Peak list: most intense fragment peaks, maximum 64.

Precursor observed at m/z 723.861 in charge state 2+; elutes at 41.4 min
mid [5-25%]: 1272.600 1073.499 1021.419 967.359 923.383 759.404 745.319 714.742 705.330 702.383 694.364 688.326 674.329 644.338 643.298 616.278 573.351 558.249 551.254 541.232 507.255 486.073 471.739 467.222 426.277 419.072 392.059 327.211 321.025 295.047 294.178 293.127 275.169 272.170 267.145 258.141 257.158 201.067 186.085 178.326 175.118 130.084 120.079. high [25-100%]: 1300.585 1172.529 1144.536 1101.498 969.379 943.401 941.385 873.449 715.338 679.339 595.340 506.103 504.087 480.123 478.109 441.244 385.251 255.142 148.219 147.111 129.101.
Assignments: 147.11 = y1; 275.17 = y2; 745.32 = y6; 1021.42 = y8; 327.21 = b3; 426.28 = b4; 702.38 = b6; 759.40 = b7; 873.45 = b8; 1101.50 = b9; 551.25 = b9^2; 1172.53 = b10; 1300.59 = b11; 129.10 = y1-H2O; 130.08 = y1-NH3; 257.16 = y2-H2O; 258.14 = y2-NH3; 1272.60 = y11-H2O; 1073.50 = a9; 1144.54 = a10; 715.34 = p-NH3^2; 120.08 = Imm-F
Top candidate: RGIVFEGNC(nem)AQK
Confidence: 99%
PTMs: N-ethylmaleimide on C9
Elemental formula: C62H99N19O19S
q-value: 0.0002
Precursor neutral mass: 1445.707 Da
Residues whose order the peaks leave open: R1-I3, F5-E6

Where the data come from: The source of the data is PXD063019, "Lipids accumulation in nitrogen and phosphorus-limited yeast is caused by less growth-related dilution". Organisms in this study: Yarrowia lipolytica and Rhodotorula toruloides. The sample: strain: IFO0880; material: cells; method: label-free data-dependent acquisition, Orbitrap Fusion Lumos. The digesting enzyme was trypsin. Fragmentation | HCD.